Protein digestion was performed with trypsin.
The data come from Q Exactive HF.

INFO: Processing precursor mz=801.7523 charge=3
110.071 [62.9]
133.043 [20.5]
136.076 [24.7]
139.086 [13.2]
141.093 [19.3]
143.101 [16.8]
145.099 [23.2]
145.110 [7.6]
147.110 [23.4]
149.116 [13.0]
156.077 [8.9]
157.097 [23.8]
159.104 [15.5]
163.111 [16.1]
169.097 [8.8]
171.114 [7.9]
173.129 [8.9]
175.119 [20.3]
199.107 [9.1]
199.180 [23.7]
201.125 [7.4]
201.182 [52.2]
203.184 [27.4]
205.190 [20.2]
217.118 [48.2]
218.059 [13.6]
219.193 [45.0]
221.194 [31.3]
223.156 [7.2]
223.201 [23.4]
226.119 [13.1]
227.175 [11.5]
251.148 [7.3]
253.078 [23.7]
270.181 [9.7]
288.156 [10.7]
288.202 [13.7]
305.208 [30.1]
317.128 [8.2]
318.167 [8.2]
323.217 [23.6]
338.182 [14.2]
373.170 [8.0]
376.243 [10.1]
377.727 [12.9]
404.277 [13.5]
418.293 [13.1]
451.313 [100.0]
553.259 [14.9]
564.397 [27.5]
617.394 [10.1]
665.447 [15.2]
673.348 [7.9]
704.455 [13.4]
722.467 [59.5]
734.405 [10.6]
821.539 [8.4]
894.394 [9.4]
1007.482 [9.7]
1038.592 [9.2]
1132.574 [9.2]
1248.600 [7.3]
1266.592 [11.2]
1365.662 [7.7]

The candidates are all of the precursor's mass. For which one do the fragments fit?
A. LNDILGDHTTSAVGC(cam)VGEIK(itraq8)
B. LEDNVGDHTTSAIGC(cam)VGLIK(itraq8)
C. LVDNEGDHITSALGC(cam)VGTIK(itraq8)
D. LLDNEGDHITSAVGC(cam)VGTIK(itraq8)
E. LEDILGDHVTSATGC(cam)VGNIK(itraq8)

(D)
Matched b and y ion counts: 2 for A, 2 for B, 7 for C, 11 for D and 2 for E.

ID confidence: 99%
Peak identities: 110.071: H immonium, 133.043: C(cam) immonium, 199.180: a(2), 227.175: b(2), 317.128: VGC(cam) internal, 451.313: y(1), 564.397: y(2), 665.447: y(3), 704.455: y(4)-H2O, 722.467: y(4), 821.539: y(5), 894.394: b(8), 1007.482: b(9), 1038.592: y(7), 1266.592: b(12), 1365.662: b(13)